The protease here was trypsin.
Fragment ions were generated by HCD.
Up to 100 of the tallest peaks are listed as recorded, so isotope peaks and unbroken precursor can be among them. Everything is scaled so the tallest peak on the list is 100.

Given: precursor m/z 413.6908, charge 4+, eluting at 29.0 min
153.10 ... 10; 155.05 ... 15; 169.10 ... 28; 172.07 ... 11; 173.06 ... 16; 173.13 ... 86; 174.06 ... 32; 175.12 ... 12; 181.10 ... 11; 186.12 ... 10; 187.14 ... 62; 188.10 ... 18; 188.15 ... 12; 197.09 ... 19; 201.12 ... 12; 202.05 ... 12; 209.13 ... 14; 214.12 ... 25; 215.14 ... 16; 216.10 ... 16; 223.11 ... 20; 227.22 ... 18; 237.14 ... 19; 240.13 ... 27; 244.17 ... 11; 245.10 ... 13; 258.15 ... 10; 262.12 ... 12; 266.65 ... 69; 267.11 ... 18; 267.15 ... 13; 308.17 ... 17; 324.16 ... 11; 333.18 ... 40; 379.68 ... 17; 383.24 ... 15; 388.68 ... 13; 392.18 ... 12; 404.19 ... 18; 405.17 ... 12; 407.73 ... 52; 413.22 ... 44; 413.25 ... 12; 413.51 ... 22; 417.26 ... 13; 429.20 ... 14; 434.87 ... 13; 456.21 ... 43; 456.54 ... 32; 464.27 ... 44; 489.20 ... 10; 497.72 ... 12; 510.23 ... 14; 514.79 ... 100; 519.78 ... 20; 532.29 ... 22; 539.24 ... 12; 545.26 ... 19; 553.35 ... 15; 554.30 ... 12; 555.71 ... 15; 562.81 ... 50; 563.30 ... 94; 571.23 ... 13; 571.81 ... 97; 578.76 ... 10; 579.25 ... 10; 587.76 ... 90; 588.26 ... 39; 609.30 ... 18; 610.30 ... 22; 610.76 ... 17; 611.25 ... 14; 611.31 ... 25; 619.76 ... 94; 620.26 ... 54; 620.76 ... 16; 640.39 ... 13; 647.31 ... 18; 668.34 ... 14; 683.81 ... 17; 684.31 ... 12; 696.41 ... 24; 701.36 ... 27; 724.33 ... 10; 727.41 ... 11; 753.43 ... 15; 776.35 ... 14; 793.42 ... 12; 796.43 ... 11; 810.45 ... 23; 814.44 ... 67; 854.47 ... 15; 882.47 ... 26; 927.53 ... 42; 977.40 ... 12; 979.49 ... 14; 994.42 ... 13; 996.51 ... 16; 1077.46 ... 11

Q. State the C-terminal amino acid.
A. It is lysine (K).

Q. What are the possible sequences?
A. {"DGIKPM(+15.99)W(+31.99)EDDRNK": 0.90}

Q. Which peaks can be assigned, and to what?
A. 417.26 = y3; 209.13 = y3(2+); 532.29 = y4; 266.65 = y4(2+); 647.31 = y5; 324.16 = y5(2+); 776.35 = y6; 388.68 = y6(2+); 994.42 = y7; 497.72 = y7(2+); 571.23 = y8(2+); 619.76 = y9(2+); 683.81 = y10(2+); 456.21 = y10(3+); 173.06 = b2; 379.68 = y6-H2O(2+); 977.40 = y7-NH3; 489.20 = y7-NH3(2+); 1077.46 = y8-CH4SO; 539.24 = y8-CH4SO(2+); 587.76 = y9-CH4SO(2+); 610.76 = y9-H2O(2+); 611.25 = y9-NH3(2+); 155.05 = b2-H2O; 258.15 = a3; 267.15 = y4(2+) isotope; 456.54 = y10(3+) isotope; 588.26 = y9-CH4SO(2+) isotope; 620.26 = y9(2+) isotope; 620.76 = y9(2+) 2nd isotope; 684.31 = y10(2+) isotope

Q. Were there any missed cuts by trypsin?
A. The count is 1, after R11.

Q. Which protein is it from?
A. Eukaryotic translation initiation factor 4E family member 1c isoform X1 (eif4e1c, A0AC58H109), residues 109 to 121.

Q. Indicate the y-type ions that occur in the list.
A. y3, y4, y5, y6, y7, y8, y9 and y10.

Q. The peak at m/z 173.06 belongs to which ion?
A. At m/z 173.06: b2, corresponding to the first 2 residues (DG), charge 1+.